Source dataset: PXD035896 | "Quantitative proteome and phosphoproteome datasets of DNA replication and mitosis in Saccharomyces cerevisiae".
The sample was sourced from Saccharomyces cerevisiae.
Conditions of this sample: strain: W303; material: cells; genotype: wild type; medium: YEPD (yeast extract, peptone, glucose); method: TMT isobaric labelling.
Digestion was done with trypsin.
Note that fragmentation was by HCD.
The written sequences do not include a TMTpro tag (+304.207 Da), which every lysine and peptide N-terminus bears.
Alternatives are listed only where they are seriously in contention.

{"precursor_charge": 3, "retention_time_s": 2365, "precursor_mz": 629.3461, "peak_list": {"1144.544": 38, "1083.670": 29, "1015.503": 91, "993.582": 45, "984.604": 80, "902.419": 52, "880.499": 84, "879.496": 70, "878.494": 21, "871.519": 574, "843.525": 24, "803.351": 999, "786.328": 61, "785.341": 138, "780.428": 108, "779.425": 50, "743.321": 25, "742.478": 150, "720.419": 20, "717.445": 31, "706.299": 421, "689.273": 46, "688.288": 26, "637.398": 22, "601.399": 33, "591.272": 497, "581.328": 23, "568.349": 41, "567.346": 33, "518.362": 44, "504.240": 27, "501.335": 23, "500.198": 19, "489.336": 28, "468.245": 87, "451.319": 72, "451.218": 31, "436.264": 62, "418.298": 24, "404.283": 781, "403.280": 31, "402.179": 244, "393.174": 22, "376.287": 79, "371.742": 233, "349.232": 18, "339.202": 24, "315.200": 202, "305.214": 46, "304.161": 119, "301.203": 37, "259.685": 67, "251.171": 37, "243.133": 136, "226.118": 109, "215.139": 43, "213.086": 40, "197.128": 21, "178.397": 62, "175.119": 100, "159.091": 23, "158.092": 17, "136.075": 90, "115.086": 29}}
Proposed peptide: VPQLEIVPN(deam)SAEER - 0.99
Mods: deamidation on N9
Molecular formula: C76[13C]7H137N19[15N]2O28
Calculated mass: 1885.0117 Da
Precursor error: +2.5 ppm
Backbone bonds with an ion: 11 of 13
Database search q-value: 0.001
Source protein: Alpha-S1-casein (CSN1S1, P02662)
Neutral mass: 1885.016 Da
Annotated peaks:
- y(1)-17, 158.092
- y(1), 175.119
- int. VP, 197.128
- int. PN(deam), 213.086
- int. LE-28, 215.139
- int. PQ, 226.118
- int. LE, 243.133
- y(2), 304.161
- intact tag, 305.214
- int. PQL, 339.202
- a(1), 376.287
- y(7)-18^2, 393.174
- y(7)^2, 402.179
- b(1), 404.283
- int. PQLE, 468.245
- int. PN(deam)SAE, 500.198
- b(2), 501.335
- y(4), 504.240
- int. PQLEI, 581.328
- y(5), 591.272
- a(3), 601.399
- y(6)-18, 688.288
- y(6)-17, 689.273
- y(6), 706.299
- b(4), 742.478
- y(7)-18, 785.341
- y(7)-17, 786.328
- y(7), 803.351
- a(5), 843.525
- b(5), 871.519
- y(8), 902.419
- b(6), 984.604
- y(9), 1015.503
- b(7), 1083.670
- y(10), 1144.544